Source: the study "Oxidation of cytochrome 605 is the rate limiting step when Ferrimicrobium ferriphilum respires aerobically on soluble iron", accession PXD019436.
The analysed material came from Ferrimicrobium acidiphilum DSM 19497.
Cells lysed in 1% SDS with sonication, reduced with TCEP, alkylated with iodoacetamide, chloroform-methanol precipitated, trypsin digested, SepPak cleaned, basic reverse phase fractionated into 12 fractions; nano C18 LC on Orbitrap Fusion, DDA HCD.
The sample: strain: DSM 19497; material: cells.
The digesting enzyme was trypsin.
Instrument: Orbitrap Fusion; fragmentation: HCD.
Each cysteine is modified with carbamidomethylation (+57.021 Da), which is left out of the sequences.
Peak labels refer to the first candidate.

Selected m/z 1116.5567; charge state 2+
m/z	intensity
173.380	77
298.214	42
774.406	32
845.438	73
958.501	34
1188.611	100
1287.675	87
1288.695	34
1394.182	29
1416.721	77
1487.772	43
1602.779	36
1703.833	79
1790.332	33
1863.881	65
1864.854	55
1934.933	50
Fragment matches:
- y(6), 774.406
- y(7) +A, 845.438
- y(10) +TEL, 1188.611
- y(11) +V, 1287.675
- y(12) +E, 1416.721
- y(13) +A, 1487.772
- y(14) +D, 1602.779
- y(15) +T, 1703.833
- y(16) +C, 1863.881
- y(17) +A, 1934.933
- b(3) +LAL, 298.214
Best hit: LALACTDAEVTELAEELIDR (near certain, 99%)
Molecular formula: C94H158N24O36S
Calculated mass: 2231.0991 Da
Precursor error: -0.1 ppm
Cleavages seen: 10 of 19
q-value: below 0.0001
Protein: Transcription-repair-coupling factor (mfd, A0A0D8FXS6)
Location: 1008-1027
Measured neutral mass: 2231.099 Da
Residues whose order the peaks leave open: L1-L3, T11-L13, E15-R20